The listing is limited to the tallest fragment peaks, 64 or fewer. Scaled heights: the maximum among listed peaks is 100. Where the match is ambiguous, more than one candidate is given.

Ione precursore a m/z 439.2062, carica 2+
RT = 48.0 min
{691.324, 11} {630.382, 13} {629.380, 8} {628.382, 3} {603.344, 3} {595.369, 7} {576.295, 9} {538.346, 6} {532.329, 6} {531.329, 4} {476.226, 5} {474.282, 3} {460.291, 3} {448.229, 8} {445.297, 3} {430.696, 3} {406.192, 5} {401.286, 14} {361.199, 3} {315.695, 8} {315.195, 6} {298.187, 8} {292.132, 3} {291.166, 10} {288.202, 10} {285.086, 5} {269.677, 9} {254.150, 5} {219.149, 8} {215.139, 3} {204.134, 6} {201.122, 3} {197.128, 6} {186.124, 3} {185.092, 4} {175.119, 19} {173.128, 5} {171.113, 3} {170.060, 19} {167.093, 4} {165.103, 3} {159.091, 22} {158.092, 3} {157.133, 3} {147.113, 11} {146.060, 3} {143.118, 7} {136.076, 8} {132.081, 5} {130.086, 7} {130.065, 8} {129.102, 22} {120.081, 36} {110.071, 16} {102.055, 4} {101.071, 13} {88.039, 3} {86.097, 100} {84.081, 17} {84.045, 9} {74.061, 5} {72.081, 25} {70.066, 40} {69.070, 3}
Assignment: WDGLDSGK, strong
Mods: none
Calculated mass: 876.3977 Da
Bond coverage: 6 of 7
Precursor neutral mass: 876.398 Da
Explained peaks: 147.113 y1, 204.134 y2, 291.166 y3, 406.192 y4, 576.295 y6, 691.324 y7, 129.102 y1-18, 130.086 y1-17, 186.124 y2-18, 430.696 parent-17^2+, 84.081 immonium K-17, 86.097 immonium L/I, 88.039 immonium D, 159.091 immonium W

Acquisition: This sample is of Homo sapiens origin. Digestion enzyme: trypsin. The instrument in this experiment was Q Exactive HF; ions were fragmented by HCD.